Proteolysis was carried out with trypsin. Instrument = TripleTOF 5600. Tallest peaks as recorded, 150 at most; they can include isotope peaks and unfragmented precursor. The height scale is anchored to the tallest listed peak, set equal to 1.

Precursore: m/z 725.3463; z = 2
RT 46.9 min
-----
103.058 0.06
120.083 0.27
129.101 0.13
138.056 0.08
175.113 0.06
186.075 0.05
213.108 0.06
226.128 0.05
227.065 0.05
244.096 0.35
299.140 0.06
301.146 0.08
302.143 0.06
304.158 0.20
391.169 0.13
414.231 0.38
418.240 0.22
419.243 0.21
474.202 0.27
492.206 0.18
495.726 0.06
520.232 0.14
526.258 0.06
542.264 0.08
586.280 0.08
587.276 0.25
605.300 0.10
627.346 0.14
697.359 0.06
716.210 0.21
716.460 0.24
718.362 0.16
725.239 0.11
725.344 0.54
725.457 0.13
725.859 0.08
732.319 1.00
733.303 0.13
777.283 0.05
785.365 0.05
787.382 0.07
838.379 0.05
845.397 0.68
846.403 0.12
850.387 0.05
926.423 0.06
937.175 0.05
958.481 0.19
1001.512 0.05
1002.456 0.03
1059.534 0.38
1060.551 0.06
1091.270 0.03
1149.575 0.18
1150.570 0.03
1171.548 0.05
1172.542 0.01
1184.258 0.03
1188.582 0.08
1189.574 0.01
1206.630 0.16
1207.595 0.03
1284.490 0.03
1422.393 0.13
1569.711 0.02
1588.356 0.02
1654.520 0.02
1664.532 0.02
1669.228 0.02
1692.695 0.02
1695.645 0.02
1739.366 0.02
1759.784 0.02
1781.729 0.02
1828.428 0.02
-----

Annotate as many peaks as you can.
304.158 y(2) +ER, 520.232 y(4) +TD, 732.319 y(6) +PD, 845.397 y(7) +L, 958.481 y(8) +I, 1059.534 y(9) +T, 244.096 b(2) +DQ, 391.169 b(3) +F, 492.206 b(4) +T, 605.300 b(5) +I, 1188.582 y(10)-18, 227.065 b(2)-17, 474.202 b(4)-18, 587.276 b(5)-18, 725.344 prec^2, 120.083 F immonium, 846.403 y(7) iso1

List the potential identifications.
DQFTILPDTDER - high

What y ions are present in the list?
y2, y4, y6, y7, y8 and y9.

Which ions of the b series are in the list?
b2, b3, b4 and b5.

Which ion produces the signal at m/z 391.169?
Identity of m/z 391.169: b(3) - the first 3 residues (DQF), charge 1+.